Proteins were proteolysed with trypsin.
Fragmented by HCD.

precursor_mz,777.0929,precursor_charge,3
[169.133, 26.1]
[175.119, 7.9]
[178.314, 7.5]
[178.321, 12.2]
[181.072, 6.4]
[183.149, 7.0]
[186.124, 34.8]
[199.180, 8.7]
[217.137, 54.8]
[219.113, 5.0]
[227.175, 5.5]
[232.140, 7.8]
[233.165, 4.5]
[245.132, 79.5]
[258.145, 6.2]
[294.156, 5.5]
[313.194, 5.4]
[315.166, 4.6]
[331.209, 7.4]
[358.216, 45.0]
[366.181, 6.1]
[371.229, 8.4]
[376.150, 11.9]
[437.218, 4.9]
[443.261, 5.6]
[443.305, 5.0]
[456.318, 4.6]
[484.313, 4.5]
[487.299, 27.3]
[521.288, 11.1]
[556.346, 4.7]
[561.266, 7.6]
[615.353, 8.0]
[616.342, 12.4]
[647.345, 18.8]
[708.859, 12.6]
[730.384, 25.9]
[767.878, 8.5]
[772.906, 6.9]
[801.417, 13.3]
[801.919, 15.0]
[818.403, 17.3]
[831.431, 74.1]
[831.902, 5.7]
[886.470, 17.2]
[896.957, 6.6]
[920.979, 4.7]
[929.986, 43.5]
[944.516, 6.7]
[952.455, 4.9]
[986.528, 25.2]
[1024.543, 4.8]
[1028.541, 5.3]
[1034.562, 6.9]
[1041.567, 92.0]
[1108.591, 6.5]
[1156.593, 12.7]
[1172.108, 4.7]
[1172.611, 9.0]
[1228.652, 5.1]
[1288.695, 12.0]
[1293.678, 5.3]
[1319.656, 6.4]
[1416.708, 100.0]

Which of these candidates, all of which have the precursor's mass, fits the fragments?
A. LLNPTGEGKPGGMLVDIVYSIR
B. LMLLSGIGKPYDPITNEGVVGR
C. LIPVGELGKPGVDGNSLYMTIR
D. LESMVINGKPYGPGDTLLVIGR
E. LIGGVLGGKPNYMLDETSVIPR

B, sequence LMLLSGIGKPYDPITNEGVVGR.

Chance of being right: 99%
Peaks accounted for: 175.119 y(1) | 232.140 y(2) | 331.209 y(3) | 487.299 y(5) | 616.342 y(6) | 730.384 y(7) | 831.431 y(8) | 944.516 y(9) | 1041.567 y(10) | 521.288 y(10)^2 | 1156.593 y(11) | 1319.656 y(12) | 1416.708 y(13) | 708.859 y(13)^2 | 772.906 y(14)^2 | 801.417 y(15)^2 | 886.470 y(17)^2 | 929.986 y(18)^2 | 986.528 y(19)^2 | 1108.591 y(21)^2 | 245.132 b(2) | 358.216 b(3) | 615.353 b(6) | 1288.695 b(12) | 1024.543 y(10)-NH3 | 920.979 y(18)-H2O^2 | 1034.562 y(20)-NH3^2 | 217.137 a(2) | 186.124 internal-GK | 199.180 internal-LL-CO | 227.175 internal-LL | 258.145 internal-LSG | 315.166 internal-SGIG | 371.229 internal-LLSG | 376.150 internal-PYD | 801.919 y(15)^2+i